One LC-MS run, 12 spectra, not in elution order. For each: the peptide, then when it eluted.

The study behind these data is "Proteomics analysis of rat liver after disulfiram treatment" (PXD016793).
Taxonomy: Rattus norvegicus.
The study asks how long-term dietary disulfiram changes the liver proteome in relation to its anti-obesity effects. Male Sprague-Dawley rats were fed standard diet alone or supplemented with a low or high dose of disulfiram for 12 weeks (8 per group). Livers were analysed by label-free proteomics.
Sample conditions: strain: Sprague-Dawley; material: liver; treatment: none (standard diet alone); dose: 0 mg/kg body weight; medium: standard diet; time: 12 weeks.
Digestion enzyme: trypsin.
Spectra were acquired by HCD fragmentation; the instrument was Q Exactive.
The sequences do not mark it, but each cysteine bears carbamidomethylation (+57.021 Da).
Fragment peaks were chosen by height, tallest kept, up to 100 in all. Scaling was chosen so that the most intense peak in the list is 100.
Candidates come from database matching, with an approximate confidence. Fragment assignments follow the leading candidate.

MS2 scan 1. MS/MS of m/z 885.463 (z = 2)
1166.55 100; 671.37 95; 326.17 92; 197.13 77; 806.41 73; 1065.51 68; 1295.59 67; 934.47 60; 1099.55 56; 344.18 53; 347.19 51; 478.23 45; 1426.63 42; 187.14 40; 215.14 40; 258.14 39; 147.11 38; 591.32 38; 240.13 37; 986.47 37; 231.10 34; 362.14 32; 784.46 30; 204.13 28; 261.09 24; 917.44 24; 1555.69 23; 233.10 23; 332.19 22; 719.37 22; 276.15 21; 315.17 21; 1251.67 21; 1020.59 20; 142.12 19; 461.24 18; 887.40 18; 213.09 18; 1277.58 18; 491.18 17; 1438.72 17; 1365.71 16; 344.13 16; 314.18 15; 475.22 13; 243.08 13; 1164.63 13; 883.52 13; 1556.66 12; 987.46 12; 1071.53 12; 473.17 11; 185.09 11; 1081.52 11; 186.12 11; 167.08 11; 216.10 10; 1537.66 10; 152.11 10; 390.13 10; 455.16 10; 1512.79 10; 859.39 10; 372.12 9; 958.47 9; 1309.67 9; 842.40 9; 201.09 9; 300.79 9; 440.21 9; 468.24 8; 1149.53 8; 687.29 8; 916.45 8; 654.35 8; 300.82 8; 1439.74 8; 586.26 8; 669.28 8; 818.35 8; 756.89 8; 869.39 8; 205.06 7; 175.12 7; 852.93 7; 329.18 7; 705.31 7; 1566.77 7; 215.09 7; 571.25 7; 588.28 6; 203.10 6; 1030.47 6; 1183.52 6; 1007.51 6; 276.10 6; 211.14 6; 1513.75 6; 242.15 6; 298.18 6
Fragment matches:
y1 +K 147.11
y2 +G 204.13
y3 +Q 332.19
y4 +E 461.24
y6 +PL 671.37
y7 +L 784.46
y8 +V 883.52
y9 +H 1020.59
y11 +GS 1164.63
y12 +S 1251.67
y13 +N 1365.71
y14 +F 1512.79
y14++ 756.89
b3 +GSI 258.14
b9 887.40
b10 +V 986.47
b11 +L 1099.55
b13 +PL 1309.67
b14 +E 1438.72
b15 +Q 1566.77
y2-H2O 186.12
y3-H2O 314.18
y3-NH3 315.17
y6-NH3 654.35
b3-H2O 240.13
b6-H2O 588.28
b9-H2O 869.39
a10 958.47
internal-PLEQ 468.24
Likeliest peptide: GSIFNSGSHVLPLEQGK (confidence 0.99)
Looks chimeric with: LTEMETMQSQLMAEK (2+, m/z 885.41): b2 215.14, y2 276.15, b3 344.18, y3 347.19, b4 475.22, y4 478.23, y5 591.32, b6 705.31, y6 719.37, y7 806.41, y8 934.47, y9 1065.51, y10 1166.55, y11 1295.59, y12 1426.63, y13 1555.69
tR = 96.0 min

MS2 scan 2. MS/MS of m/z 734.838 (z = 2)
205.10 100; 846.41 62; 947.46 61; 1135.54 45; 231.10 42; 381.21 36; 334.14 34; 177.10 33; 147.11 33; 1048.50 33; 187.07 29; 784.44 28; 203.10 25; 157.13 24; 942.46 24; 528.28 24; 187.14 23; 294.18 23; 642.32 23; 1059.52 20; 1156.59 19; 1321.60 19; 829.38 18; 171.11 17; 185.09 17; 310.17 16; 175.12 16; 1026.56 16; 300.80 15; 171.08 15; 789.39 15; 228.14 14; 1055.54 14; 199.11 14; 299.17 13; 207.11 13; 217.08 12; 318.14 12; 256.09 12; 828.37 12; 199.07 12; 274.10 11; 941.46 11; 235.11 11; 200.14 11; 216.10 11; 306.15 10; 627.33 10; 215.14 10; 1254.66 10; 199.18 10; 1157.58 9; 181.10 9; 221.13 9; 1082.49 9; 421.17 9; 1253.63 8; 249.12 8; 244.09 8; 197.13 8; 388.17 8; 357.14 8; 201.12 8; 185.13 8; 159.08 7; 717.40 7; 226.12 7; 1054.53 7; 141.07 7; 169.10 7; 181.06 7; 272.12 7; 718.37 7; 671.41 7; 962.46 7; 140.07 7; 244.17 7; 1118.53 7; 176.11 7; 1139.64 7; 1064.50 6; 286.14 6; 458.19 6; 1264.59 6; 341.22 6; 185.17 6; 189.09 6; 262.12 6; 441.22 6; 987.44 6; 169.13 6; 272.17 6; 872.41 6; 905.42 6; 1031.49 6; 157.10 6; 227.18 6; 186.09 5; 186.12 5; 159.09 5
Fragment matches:
y1 +K 147.11
y2 +F 294.18
y3 +S 381.21
y4 +F 528.28
y5 +N 642.32
y6 +F 789.39
y7 +G 846.41
y8 +T 947.46
y9 +T 1048.50
y10 +S 1135.54
y11 +E 1264.59
y12 +G 1321.60
b2 +FG 205.10
b3 +E 334.14
b4 +S 421.17
y7-NH3 829.38
y9-NH3 1031.49
a2 177.10
a3 306.15
internal-TG-H2O 141.07
internal-TG 159.08
internal-ST-H2O 171.08
internal-TT-H2O 185.09
internal-GE 187.07
internal-ST 189.09
internal-ES-H2O 199.07
internal-TT 203.10
internal-FS-CO 207.11
internal-ES 217.08
internal-FS 235.11
internal-GES-H2O 256.09
internal-FN 262.12
internal-GES 274.10
Likeliest peptide: FGESTTGFNFSFK (confidence 0.99)
tR = 114.3 min

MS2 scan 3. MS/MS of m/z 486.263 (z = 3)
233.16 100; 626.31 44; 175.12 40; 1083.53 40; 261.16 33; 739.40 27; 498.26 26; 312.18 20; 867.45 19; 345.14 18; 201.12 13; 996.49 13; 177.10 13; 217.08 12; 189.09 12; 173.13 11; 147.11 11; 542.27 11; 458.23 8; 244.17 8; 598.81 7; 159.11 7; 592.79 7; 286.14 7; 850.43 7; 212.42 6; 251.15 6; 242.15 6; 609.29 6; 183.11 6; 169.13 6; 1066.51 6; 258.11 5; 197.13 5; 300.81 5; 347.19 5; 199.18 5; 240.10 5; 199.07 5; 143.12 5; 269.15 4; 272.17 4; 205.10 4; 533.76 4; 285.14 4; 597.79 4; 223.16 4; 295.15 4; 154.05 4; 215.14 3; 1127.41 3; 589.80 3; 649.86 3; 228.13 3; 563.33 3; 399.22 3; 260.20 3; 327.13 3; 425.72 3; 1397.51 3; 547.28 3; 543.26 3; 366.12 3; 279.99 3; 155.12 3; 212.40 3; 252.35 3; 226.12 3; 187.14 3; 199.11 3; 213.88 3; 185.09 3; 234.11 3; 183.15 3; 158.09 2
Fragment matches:
y1 +R 175.12
y2 +H 312.18
y3 +W 498.26
y4 +Q 626.31
y5 +I 739.40
y6 +Q 867.45
y7 +E 996.49
y8 +S 1083.53
y8++ 542.27
y9++ +I 598.81
b2 +LF 261.16
y1-NH3 158.09
y2-NH3 295.15
y4-NH3 609.29
y6-NH3 850.43
y6-NH3++ 425.72
y8-NH3 1066.51
y8-NH3++ 533.76
y9-H2O++ 589.80
a2 233.16
internal-IS-CO 173.13
internal-IS-H2O 183.11
internal-SE-CO 189.09
internal-SE-H2O 199.07
internal-IS 201.12
internal-SE 217.08
internal-EQ-H2O 240.10
internal-QI 242.15
internal-EQ 258.11
internal-SEQ 345.14
internal-ISEQ 458.23
Likeliest peptide: LFISEQIQWHR (confidence 0.99)
tR = 100.0 min

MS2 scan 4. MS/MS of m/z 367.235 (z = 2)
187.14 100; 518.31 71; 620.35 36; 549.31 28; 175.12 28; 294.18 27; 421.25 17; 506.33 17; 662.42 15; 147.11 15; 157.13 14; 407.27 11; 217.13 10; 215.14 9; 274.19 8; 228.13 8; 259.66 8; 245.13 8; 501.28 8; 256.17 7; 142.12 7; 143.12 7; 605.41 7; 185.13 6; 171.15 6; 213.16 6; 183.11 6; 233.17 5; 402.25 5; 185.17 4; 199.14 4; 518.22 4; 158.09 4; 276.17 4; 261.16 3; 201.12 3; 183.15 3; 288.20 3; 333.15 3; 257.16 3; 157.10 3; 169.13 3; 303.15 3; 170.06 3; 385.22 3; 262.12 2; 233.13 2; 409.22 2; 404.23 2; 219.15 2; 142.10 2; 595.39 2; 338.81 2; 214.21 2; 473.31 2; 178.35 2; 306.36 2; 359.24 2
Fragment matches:
y1 +K 147.11
y2 +F 294.18
y3 +L 407.27
y4 +V 506.33
y5 +V 605.41
y6 +G 662.42
b3 +AGV 228.13
y2-H2O 276.17
Likeliest peptide: AGVVLFK (confidence 0.99)
tR = 78.0 min

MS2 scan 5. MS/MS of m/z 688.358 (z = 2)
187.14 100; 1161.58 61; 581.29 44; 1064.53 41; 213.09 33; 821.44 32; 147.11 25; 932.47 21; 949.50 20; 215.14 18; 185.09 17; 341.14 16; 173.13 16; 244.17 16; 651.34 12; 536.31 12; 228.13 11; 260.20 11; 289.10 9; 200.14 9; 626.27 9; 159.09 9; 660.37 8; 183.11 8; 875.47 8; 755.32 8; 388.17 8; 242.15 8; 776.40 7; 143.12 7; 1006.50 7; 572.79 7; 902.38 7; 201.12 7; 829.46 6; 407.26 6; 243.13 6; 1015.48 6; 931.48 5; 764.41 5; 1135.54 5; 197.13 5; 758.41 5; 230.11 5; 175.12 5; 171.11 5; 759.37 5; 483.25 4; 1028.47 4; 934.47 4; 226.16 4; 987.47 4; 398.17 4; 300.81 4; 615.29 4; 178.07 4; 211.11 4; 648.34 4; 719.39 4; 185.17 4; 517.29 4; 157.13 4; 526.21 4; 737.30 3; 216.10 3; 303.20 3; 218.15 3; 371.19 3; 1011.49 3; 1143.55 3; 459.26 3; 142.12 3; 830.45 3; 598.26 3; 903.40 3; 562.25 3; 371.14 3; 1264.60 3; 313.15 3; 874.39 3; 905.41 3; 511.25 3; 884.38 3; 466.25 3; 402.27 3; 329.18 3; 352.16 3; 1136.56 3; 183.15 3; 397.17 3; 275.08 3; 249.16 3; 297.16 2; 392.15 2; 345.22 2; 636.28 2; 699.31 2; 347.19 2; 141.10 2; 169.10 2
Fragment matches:
y1 +K 147.11
y2 +L 260.20
y3 +F 407.26
y4 +E 536.31
y5 +D 651.34
y6 +L 764.41
y7 +G 821.44
y8 +Q 949.50
y9 +D 1064.53
y10 +P 1161.58
y10++ 581.29
b2 +TL 215.14
y8-H2O 931.48
y8-NH3 932.47
y8-H2O++ 466.25
y10-NH3++ 572.79
b2-H2O 197.13
a2 187.14
internal-GL-CO 143.12
internal-GL 171.11
internal-PD-CO 185.09
internal-PD 213.09
internal-PDQ 341.14
internal-DEF 392.15
internal-PDQG 398.17
internal-PDQGL 511.25
Likeliest peptide: TLPDQGLDEFLK (confidence 0.99)
tR = 116.3 min

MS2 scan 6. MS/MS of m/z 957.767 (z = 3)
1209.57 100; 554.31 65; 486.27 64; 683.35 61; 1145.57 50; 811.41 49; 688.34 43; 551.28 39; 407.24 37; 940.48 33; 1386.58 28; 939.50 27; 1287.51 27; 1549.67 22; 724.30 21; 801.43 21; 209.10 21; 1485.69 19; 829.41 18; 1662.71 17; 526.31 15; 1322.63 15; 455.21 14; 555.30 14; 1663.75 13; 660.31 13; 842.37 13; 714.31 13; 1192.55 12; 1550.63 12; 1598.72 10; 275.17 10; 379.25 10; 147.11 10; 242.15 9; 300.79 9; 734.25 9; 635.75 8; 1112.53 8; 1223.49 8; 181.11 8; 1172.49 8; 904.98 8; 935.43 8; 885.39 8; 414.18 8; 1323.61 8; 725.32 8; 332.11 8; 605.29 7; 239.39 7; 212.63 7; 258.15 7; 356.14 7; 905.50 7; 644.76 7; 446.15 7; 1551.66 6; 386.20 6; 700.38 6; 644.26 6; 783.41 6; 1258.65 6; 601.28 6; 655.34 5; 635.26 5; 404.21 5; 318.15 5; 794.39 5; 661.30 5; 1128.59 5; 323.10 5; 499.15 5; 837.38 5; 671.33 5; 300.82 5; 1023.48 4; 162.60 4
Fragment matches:
y1 +K 147.11
y2 +Q 275.17
y4 +PN 486.27
y7 +HM(+15.99)D 885.39
y9 +LN 1112.53
y10 +P 1209.57
y10++ 605.29
b2 +HA 209.10
b3 +M(+15.99) 356.14
b4 +V 455.21
b6 +VC 714.31
b7 +Q 842.37
b10 +NTD 1172.49
b11 +D 1287.51
b11++ 644.26
b12 +V 1386.58
b13 +Y 1549.67
b14 +I 1662.71
y2-NH3 258.15
y10-CH4SO 1145.57
y10-NH3 1192.55
y11-CH4SO 1258.65
b11-H2O++ 635.26
b11-NH3++ 635.75
a2 181.11
internal-AM(+15.99)V 318.15
internal-TDD 332.11
internal-NTDD 446.15
Likeliest peptide: HAM(+15.99)VVCQNTDDVYIPLNHM(+15.99)DPNQK (confidence 0.99)
tR = 79.2 min

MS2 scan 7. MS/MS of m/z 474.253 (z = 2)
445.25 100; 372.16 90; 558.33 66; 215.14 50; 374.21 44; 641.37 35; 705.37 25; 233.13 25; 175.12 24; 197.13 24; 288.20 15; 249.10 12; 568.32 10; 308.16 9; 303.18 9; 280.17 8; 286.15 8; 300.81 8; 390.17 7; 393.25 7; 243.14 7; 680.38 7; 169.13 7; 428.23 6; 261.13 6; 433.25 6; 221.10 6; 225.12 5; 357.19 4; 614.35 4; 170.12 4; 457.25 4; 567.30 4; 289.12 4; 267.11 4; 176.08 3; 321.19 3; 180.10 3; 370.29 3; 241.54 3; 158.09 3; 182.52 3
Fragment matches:
y1 +R 175.12
y2 +Q 303.18
y3 +A 374.21
y4 +A 445.25
y5 +I 558.33
y6 +M(+15.99) 705.37
b2 +EI 243.14
b3 +M(+15.99) 390.17
y1-NH3 158.09
y2-NH3 286.15
y3-NH3 357.19
y4-NH3 428.23
y6-CH4SO 641.37
b2-H2O 225.12
b3-H2O 372.16
a2 215.14
internal-IM(+15.99)-CO 233.13
internal-IM(+15.99) 261.13
Likeliest peptide: EIM(+15.99)IAAQR (confidence 0.99)
tR = 50.3 min

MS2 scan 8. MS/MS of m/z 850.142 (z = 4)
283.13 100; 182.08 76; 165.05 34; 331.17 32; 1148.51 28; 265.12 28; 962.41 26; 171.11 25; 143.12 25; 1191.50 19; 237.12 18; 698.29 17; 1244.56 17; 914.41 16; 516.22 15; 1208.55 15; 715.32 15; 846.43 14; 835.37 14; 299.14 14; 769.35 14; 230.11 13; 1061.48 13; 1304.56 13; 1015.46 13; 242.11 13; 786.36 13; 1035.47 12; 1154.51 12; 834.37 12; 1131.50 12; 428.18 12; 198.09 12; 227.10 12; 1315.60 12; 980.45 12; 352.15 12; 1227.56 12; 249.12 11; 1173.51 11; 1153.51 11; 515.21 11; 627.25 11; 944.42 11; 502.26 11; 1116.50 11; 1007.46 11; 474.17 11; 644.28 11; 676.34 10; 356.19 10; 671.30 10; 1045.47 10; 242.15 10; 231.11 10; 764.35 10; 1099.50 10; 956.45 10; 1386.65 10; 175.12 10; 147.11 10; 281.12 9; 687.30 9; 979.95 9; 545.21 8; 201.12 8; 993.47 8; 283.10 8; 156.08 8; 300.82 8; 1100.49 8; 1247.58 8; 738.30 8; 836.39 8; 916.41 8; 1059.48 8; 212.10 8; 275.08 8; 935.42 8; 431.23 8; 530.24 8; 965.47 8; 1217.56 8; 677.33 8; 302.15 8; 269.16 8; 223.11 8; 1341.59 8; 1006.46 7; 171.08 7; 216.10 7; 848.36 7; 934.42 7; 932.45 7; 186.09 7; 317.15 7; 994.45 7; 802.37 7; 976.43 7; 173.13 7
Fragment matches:
y1 +Y 182.08
y2 +T 283.13
y8 965.47
b2 +AV 171.11
b3 +A 242.15
b4 +N 356.19
b5 +C 516.22
b6 +Q 644.28
b7 +A 715.32
b8 +A 786.36
b9 +Q 914.41
b11 +GQ 1099.50
b19++ 944.42
b20++ +A 979.95
b21++ +A 1015.46
b24++ +STQ 1173.51
y2-H2O 265.12
y3-H2O 428.18
y4-H2O 515.21
y6-H2O 687.30
y7-H2O 834.37
y21-H2O++ 1059.48
b6-NH3 627.25
b7-NH3 698.29
b12-H2O 1244.56
b19-H2O++ 935.42
b21-H2O++ 1006.46
b23-H2O++ 1100.49
a2 143.12
internal-SL-CO 173.13
internal-AN 186.09
internal-QS-H2O 198.09
internal-SL 201.12
internal-TQ-H2O 212.10
internal-QS 216.10
internal-TQ 230.11
internal-FT-H2O 231.11
internal-FT 249.12
internal-NC 275.08
internal-STQ-H2O 299.14
internal-STQ 317.15
internal-SYT 352.15
internal-ANCQ 474.17
b20++ 13C 980.45
Likeliest peptide: AVANCQAAQGQYVHTGSSGAASTQSLFTASYTY (confidence 0.99)
Looks chimeric with: YMNGHSDVVMGLVSVNSDDLNER (3+, m/z 851.06): y1 175.12, y8 962.41, y9 1061.48, y10 1148.51, y11 1247.58
tR = 108.3 min

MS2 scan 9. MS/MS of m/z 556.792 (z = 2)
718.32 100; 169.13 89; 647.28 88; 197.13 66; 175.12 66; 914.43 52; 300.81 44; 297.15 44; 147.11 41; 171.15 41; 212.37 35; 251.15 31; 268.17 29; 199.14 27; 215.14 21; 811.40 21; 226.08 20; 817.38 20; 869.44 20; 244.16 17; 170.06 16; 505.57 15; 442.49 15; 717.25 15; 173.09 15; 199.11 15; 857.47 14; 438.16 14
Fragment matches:
y1 +K 147.11
y5 647.28
y6 +A 718.32
y7 +V 817.38
y8 +P 914.43
b2 +VV 199.14
a2 171.15
internal-PVA 268.17
Likeliest peptide: VVPVAPCENK (confidence 0.99)
tR = 49.5 min

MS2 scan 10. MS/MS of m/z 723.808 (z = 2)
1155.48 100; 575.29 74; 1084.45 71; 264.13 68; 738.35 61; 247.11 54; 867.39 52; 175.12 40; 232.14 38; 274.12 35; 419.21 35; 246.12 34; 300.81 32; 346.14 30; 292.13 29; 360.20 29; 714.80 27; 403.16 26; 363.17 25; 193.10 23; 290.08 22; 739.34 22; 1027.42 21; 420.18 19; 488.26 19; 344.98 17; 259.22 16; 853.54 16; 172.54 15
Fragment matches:
y1 +R 175.12
y2 +G 232.14
y3 +Q 360.20
y4 +Q 488.26
y5 +S 575.29
y6 +Y 738.35
y7 +E 867.39
y8 +C 1027.42
y9 +G 1084.45
y10 +A 1155.48
b2 +QY 292.13
b3 +A 363.17
b4 +G 420.18
b2-H2O 274.12
b3-NH3 346.14
b4-NH3 403.16
a2 264.13
precursor-H2O++ 714.80
internal-CE 290.08
Likeliest peptide: QYAGCEYSQQGR (confidence 0.99)
tR = 34.7 min

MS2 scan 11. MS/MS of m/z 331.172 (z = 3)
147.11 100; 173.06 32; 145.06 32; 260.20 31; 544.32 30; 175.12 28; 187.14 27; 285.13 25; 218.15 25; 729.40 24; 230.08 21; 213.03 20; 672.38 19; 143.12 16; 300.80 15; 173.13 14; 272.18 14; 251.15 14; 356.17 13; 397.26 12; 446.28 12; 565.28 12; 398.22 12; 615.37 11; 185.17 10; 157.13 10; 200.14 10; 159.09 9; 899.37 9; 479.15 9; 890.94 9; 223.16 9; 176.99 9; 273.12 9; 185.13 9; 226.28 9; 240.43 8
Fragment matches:
y1 +K 147.11
y2 +L 260.20
y3 +H 397.26
y4 +F 544.32
y5 +A 615.37
y6 +G 672.38
y7 +G 729.40
internal-DGG 230.08
internal-AFH 356.17
internal-FHL 398.22
Likeliest peptide: FDGGAFHLK (confidence 0.99)
tR = 70.7 min

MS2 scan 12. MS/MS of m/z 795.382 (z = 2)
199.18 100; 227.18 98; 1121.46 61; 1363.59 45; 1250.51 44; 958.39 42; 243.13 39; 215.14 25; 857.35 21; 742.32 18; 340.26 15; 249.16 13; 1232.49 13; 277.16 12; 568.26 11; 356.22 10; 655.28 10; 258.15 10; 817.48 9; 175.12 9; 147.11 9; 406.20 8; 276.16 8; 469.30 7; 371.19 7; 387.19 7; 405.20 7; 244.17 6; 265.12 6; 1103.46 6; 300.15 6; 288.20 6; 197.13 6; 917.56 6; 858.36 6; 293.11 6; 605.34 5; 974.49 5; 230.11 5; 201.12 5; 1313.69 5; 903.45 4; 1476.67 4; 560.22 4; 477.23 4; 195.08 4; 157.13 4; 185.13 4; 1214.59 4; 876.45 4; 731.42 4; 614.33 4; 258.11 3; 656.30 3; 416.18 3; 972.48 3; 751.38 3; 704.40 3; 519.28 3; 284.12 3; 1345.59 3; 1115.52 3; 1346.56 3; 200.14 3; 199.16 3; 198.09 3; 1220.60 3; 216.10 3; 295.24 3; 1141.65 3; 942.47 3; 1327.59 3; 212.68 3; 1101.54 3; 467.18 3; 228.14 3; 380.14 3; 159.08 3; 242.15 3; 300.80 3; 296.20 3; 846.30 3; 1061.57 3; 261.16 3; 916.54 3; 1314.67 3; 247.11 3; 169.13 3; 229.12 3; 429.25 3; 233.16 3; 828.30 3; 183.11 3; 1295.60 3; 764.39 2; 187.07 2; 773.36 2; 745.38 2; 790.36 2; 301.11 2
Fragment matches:
y1 +K 147.11
y2 +E 276.16
y3 +E 405.20
y4 +Y 568.26
y5 +S 655.28
y6 +S 742.32
y7 +D 857.35
y8 +T 958.39
y9 +Y 1121.46
y10 +E 1250.51
y11 +L 1363.59
y12 +L 1476.67
b2 +LL 227.18
b3 +L 340.26
b4 +E 469.30
y2-H2O 258.15
y3-H2O 387.19
y9-H2O 1103.46
y10-H2O 1232.49
y11-H2O 1345.59
y11-NH3 1346.56
a2 199.18
internal-LE-CO 215.14
internal-LE 243.13
internal-YT-H2O 247.11
internal-YT 265.12
internal-EY 293.11
internal-LLE 356.22
internal-YTD 380.14
internal-LEY 406.20
internal-YTDS 467.18
internal-LLEY 519.28
Likeliest peptide: LLLEYTDSSYEEK (confidence 0.99)
tR = 91.3 min